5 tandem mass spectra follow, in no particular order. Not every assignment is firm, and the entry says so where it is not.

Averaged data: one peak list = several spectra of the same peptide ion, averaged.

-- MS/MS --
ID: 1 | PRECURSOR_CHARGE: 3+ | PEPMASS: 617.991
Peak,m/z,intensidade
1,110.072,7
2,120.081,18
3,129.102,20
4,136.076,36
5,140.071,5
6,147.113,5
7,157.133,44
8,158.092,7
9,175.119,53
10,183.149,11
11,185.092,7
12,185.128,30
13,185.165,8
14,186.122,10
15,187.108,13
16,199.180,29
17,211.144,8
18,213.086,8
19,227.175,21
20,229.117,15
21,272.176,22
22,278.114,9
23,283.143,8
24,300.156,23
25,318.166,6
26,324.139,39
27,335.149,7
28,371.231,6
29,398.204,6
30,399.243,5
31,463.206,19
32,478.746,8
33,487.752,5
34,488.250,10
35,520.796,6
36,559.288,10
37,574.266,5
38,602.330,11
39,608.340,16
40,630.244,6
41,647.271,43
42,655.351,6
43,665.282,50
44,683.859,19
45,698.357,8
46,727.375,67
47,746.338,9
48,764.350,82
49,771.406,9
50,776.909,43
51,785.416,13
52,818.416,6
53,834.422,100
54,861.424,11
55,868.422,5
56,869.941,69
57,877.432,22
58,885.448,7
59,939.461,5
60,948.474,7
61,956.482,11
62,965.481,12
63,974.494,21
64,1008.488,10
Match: IADVSYYVRPSTPLDR (confidence 99%)
Fragment annotation: 136.076: imm Y, 157.133: a2+, 158.092: y1-NH3+, 175.119: y1+, 183.149: int(PL-CO), 185.092: int(PS), 185.128: b2+, 187.108: int(VS), 211.144: int(PL), 229.117: int(LD), 300.156: b3+, 520.796: y9++, 602.330: y10++, 683.859: y11++, 727.375: y12++, 776.909: y13++, 785.416: y7+, 834.422: y14++, 861.424: y15-NH3++, 869.941: y15++

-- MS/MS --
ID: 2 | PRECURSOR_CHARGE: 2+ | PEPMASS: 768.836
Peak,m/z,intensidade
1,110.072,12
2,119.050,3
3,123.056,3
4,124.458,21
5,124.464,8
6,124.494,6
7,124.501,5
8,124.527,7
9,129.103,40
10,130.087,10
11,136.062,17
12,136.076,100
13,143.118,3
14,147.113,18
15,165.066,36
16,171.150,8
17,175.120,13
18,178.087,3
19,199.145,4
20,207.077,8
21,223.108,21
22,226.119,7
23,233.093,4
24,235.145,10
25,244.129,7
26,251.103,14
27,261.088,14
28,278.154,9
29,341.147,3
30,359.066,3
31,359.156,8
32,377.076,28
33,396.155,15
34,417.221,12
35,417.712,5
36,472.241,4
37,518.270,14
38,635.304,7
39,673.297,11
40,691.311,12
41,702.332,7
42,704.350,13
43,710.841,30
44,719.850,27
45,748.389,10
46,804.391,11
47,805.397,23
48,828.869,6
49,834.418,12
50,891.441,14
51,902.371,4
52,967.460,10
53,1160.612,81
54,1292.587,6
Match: KDDLYLSS(ph)EQMK (confidence 55%); else KDDLYLS(ph)SEQMK (confidence 45%)
Fragment annotation (top candidate): 129.103: y1-H2O+, 130.087: y1-NH3+, 136.076: imm Y, 147.113: y1+, 226.119: b2-H2O+, 244.129: b2+, 278.154: y2+, 341.147: b3-H2O+, 359.156: b3+, 472.241: b4+, 635.304: b5+, 691.311: y6-H3PO4+, 719.850: p-H3PO4++, 748.389: b6+, 804.391: y7-H3PO4+, 902.371: y7+, 967.460: y8-H3PO4+, 1292.587: b11-H3PO4+

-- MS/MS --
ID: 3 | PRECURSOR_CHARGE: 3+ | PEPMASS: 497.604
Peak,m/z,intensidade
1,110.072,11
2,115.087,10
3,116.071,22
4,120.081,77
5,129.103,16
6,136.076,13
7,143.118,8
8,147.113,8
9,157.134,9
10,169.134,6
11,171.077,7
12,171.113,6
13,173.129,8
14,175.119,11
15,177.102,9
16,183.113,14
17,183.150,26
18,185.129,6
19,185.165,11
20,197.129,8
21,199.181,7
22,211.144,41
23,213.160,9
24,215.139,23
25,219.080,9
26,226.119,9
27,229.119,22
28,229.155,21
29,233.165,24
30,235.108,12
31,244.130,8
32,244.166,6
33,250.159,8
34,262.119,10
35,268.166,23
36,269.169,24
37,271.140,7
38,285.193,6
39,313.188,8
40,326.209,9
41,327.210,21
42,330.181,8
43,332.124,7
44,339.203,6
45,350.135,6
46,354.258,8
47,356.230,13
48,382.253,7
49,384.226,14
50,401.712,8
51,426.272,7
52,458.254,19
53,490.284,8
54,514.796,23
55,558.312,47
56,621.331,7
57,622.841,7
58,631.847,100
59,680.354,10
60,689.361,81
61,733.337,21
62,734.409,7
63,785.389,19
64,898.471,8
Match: IDFSLISSERAPR (confidence 99%)
Fragment annotation: 120.081: imm F, 175.119: y1+, 229.119: b2+, 235.108: int(FS), 250.159: y4++, 332.124: int(DFS-H2O), 350.135: int(DFS), 401.712: y7++, 458.254: y8++, 514.796: y9++, 558.312: y10++, 622.841: y11-H2O++, 631.847: y11++, 680.354: y12-H2O++, 785.389: y7-NH3+, 898.471: y8-NH3+

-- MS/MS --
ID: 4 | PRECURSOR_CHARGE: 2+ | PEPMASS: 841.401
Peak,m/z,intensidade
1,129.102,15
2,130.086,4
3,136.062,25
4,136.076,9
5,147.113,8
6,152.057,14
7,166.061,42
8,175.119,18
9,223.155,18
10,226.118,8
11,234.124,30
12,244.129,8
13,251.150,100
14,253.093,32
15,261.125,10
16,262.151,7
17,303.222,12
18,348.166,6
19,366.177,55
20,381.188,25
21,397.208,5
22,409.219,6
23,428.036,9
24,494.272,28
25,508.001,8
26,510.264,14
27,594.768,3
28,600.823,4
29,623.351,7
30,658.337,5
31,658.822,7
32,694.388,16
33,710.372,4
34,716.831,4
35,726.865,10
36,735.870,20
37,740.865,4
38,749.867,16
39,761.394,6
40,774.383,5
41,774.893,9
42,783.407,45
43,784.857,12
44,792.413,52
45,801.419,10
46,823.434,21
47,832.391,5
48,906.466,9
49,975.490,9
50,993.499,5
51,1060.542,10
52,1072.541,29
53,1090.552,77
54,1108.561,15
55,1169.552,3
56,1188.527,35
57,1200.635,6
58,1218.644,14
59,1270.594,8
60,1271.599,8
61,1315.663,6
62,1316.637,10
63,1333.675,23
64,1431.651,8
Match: IHDKPST(ph)EAITSFR (confidence 85%); else IHDKPS(ph)TEAITSFR (confidence 10%)
Fragment annotation (top candidate): 175.119: y1+, 223.155: a2+, 244.129: int(DK), 251.150: b2+, 253.093: int(HD), 348.166: b3-H2O+, 366.177: b3+, 381.188: int(HDK), 409.219: y3+, 494.272: b4+, 510.264: y4+, 594.768: y10++, 623.351: y5+, 658.822: y11++, 694.388: y6+, 735.870: y13-H3PO4++, 761.394: b7-H3PO4+, 784.857: y13++, 792.413: p-H3PO4++, 823.434: y7+, 832.391: p-H2O++, 906.466: y8-H3PO4+, 993.499: y9-H3PO4+, 1090.552: y10-H3PO4+, 1188.527: y10+, 1218.644: y11-H3PO4+, 1333.675: y12-H3PO4+, 1431.651: y12+

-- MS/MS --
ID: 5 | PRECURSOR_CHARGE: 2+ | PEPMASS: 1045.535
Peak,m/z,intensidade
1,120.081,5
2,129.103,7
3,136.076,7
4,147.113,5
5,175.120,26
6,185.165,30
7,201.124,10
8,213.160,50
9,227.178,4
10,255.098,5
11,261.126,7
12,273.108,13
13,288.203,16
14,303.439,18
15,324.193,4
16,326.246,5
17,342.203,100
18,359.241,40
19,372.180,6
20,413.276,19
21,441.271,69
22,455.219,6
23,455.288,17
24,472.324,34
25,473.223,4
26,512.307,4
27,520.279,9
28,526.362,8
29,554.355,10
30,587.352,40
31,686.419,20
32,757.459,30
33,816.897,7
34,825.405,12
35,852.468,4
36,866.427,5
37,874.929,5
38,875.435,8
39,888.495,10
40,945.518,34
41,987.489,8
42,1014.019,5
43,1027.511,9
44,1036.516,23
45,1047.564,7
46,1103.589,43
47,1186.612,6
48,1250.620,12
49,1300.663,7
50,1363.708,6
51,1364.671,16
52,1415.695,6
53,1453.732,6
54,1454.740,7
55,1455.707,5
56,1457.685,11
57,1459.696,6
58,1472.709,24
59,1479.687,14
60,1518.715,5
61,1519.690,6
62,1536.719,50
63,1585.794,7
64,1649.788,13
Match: IVEVLGDNM(ox)GTGMAVDIALR (confidence 99%)
Fragment annotation: 175.120: y1+, 185.165: a2+, 213.160: b2+, 288.203: y2+, 324.193: b3-H2O+, 342.203: b3+, 359.241: y3+, 413.276: a4+, 441.271: b4+, 472.324: y4+, 526.362: a5+, 554.355: b5+, 587.352: y5+, 686.419: y6+, 757.459: y7+, 816.897: y16-NH3++, 825.405: y16++, 866.427: y17-NH3++, 874.929: y17++, 875.435: y17++ iso1, 888.495: y8+, 945.518: y9+, 987.489: b9+, 1103.589: y11+, 1186.612: y12-CH4SO+, 1250.620: y12+, 1300.663: y13-CH4SO+, 1364.671: y13+, 1415.695: y14-CH4SO+, 1472.709: y15-CH4SO+, 1479.687: y14+, 1518.715: y15-H2O+, 1519.690: y15-NH3+, 1536.719: y15+, 1585.794: y16-CH4SO+, 1649.788: y16+

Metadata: Source species: Escherichia coli. Fragmented using HCD.